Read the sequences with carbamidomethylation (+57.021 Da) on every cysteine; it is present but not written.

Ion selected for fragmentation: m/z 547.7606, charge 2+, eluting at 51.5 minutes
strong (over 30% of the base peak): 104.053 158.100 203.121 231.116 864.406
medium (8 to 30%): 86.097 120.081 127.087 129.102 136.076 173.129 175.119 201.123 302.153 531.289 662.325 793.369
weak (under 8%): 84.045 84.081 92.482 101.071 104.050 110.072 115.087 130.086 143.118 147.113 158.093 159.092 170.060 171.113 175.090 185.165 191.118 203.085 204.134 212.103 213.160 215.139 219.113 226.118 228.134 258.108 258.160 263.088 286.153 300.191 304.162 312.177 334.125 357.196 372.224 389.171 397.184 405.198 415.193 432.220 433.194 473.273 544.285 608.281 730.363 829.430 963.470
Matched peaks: {"y1 +R": 175.119, "y2 +E": 304.162, "y3 +Q": 432.220, "y4 +V": 531.289, "y5 +M": 662.325, "y6 +M": 793.369, "y7 +A": 864.406, "y8 +V": 963.470, "b2 +MV": 231.116, "b3 +A": 302.153, "b4 +M": 433.194, "y1-NH3": 158.093, "y2-H2O": 286.153, "y3-NH3": 415.193, "a2": 203.121, "a4": 405.198, "VA-CO internal": 143.118, "VA internal": 171.113, "AM-CO internal": 175.090, "AM internal": 203.085, "VQ internal": 228.134, "QE internal": 258.108, "MM internal": 263.088, "AMM internal": 334.125, "immonium E-H2O": 84.045, "immonium Q": 101.071, "immonium M": 104.053}
Candidates, best first: {"MVAMMVQER": "very high"}
Modifications: none
Calculated mass: 1093.5082 Da
Error: -1.5 ppm
Explained intensity: 60%
Cleavages seen: 8 of 8
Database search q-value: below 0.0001
Protein: Alpha-aminoadipic semialdehyde dehydrogenase (aldh7a1, A0A8P4GDB5)
Protein positions: 284-292
Organism: Dicentrarchus labrax
Neutral mass: 1093.507 Da
Residues the ladder does not order: none

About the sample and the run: The sample under study is from Dicentrarchus labrax. Protein cleavage by trypsin. What were the spectra measured on? Q Exactive.